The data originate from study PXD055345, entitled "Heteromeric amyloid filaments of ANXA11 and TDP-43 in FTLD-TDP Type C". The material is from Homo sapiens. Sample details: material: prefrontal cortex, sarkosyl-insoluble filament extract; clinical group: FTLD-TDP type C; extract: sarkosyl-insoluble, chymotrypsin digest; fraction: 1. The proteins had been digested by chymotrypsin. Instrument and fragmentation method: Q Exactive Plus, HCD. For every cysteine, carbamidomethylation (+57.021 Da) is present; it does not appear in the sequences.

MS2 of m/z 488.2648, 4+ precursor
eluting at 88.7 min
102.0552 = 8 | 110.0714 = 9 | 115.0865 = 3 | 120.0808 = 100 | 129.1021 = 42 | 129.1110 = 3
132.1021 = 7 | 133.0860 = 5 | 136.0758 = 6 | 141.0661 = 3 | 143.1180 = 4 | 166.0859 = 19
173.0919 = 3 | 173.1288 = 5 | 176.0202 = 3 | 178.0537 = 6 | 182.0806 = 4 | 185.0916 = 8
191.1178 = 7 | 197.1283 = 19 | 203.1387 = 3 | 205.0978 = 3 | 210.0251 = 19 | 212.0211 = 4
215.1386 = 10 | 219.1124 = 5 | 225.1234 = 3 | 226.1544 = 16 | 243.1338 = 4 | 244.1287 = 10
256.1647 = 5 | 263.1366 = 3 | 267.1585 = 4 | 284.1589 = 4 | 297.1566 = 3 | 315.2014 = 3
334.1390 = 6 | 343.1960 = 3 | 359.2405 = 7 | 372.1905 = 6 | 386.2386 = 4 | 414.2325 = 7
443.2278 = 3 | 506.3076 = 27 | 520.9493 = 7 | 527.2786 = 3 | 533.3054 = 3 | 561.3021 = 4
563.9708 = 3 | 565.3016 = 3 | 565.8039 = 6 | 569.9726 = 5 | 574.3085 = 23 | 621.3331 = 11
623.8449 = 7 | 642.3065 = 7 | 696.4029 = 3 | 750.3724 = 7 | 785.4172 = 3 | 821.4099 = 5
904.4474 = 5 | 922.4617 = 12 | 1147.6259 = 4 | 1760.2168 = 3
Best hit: ELFADKVPKTAEN[Deamidated]FRAL
Confidence: high, 99%
Theoretical neutral mass: 1949.0258 Da
Intensity explained: 64%
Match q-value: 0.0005
Protein's organism: Homo sapiens
Neutral mass: 1949.030 Da
Residues whose order the peaks leave open: E1-L2, A4-K6, P8-K9
Ion assignments: 102.0552 a(1); 120.0808 imm F; 132.1021 y(1); 173.0919 int(TA); 191.1178 int(FA-28); 197.1283 int(VP); 203.1387 y(2); 215.1386 a(2); 219.1124 int(FA); 225.1234 b(2)-18; 226.1544 int(PK); 243.1338 b(2); 244.1287 int(DK); 334.1390 int(FAD); 343.1960 int(DKV); 359.2405 y(3); 372.1905 b(3)-18; 414.2325 int(ADKV); 443.2278 b(4)-18; 506.3076 y(4); 520.9493 y(14)^3+; 527.2786 int(PKTAE); 565.3016 y(10)-18^2+; 569.9726 y(15)^3+; 574.3085 y(10)^2+; 621.3331 y(5); 623.8449 y(11)^2+; 642.3065 int(PKTAEN[Deamidated]); 750.3724 y(6); 785.4172 b(7)-18; 821.4099 y(7); 904.4474 y(8)-18; 922.4617 y(8)